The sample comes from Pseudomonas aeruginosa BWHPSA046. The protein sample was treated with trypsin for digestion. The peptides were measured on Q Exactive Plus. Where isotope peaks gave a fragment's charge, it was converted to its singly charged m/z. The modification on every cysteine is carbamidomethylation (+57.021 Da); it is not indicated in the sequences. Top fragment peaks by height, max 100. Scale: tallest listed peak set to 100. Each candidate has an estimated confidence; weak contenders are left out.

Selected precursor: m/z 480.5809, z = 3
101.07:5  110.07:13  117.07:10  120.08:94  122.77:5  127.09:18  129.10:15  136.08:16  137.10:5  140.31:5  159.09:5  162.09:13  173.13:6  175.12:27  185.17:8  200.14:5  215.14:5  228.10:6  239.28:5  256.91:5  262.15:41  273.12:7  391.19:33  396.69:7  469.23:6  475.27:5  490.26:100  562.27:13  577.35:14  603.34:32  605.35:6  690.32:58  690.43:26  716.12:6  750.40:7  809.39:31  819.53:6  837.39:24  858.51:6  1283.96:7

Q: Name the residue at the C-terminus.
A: R (arginine).

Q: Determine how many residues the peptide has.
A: It has 11 residues.

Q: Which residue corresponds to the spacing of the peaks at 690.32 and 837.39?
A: The gap comes to 147.07. The residue that fits is phenylalanine (F), residue mass 147.07.

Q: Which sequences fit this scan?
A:
1. ERFEQFLVESR, near certain

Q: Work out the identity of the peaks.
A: 101.07 Q immonium | 120.08 F immonium | 175.12 y1 | 262.15 y2 | 273.12 b4-NH3++ | 391.19 y3 | 490.26 y4 | 603.34 y5 | 690.32 b5 | 809.39 a6 | 837.39 b6

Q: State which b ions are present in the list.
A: b5 and b6.

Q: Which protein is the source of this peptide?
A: N-succinylglutamate 5-semialdehyde dehydrogenase (astD, O50174), residues 414 to 424.